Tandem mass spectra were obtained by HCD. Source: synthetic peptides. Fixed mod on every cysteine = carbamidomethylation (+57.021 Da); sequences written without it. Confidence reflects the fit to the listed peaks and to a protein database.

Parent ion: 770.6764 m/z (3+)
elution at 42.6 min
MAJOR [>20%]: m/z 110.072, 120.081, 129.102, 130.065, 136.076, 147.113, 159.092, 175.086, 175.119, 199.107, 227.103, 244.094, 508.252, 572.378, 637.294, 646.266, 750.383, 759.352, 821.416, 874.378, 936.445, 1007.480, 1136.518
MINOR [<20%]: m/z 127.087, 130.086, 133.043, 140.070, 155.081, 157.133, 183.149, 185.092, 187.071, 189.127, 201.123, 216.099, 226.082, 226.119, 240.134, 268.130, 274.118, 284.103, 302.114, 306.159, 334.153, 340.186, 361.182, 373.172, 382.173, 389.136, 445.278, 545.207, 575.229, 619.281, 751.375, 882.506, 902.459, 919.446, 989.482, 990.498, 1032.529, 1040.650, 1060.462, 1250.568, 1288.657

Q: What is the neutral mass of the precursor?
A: Multiplying (m/z − 1.00728) by 3 gives a neutral mass of 2309.007 Da.

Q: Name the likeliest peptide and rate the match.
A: {"KEDSDAIDWNEADALEFGER": "very strong, 99%"}

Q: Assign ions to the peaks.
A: y1 at 175.12; y3 at 361.18; y4 at 508.25; y5 at 637.29; y6 at 750.38; y7 at 821.42; y8 at 936.45; y9 at 1007.48; y10 at 1136.52; y11 at 1250.57; b3 at 373.17; b5 at 575.23; b6 at 646.27; b7 at 759.35; b8 at 874.38; b9 at 1060.46; y5-H2O at 619.28; b2-H2O at 240.13; int DA at 187.07; int NE-CO at 216.10; int NE-H2O at 226.08; int NE at 244.09; int DW-CO at 274.12; int DW at 302.11; imm. F at 120.08; imm. W at 159.09

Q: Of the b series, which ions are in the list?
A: b3, b5, b6, b7, b8 and b9.

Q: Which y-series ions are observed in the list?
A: y1, y3, y4, y5, y6, y7, y8, y9, y10 and y11.

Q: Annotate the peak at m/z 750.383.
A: The ion y6 gives the peak at m/z 750.383; it corresponds to the last 6 residues (LEFGER), charge 1+.

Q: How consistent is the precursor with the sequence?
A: Theory gives m/z 770.6767; the error is then -0.4 ppm.